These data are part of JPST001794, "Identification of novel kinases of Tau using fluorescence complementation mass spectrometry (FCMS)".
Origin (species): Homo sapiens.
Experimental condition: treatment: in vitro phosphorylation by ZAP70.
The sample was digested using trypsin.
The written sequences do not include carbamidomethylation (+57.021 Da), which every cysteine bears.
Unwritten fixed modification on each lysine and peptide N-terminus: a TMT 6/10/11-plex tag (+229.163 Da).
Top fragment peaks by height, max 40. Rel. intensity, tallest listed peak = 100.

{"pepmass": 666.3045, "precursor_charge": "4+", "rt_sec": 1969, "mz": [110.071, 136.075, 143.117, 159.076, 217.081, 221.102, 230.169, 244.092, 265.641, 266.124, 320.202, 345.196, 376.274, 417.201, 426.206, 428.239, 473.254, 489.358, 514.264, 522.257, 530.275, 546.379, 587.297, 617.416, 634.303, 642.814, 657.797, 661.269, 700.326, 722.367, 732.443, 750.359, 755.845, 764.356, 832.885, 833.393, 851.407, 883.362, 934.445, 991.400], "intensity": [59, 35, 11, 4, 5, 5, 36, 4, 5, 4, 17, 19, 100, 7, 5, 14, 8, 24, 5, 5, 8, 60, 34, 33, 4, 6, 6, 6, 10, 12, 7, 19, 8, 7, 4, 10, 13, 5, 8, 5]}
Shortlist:
1. DQGGYTM(ox)HQDQEGDTDAGLK, carrying a sodium ion in place of a proton (+21.982 Da) at an undetermined site, probability 0.90
Annotation: {"immonium H": 110.071, "immonium Y": 136.075, "TD internal": 217.081, "cleaved tag": 230.169, "QD internal": 244.092, "HQ internal": 266.124, "b1+": 345.196, "y1+": 376.274, "b2+": 473.254, "y2+": 489.358, "y8++": 514.264, "b3+": 530.275, "y3+": 546.379, "b4+": 587.297, "y4+": 617.416, "y10-NH3++": 634.303, "y10++": 642.814, "y11++": 700.326, "a5+": 722.367, "y5+": 732.443, "b5+": 750.359, "y12-NH3++": 755.845, "y12++": 764.356, "y13++": 832.885, "b6-H2O+": 833.393, "b6+": 851.407, "b7-CH4SO+": 934.445}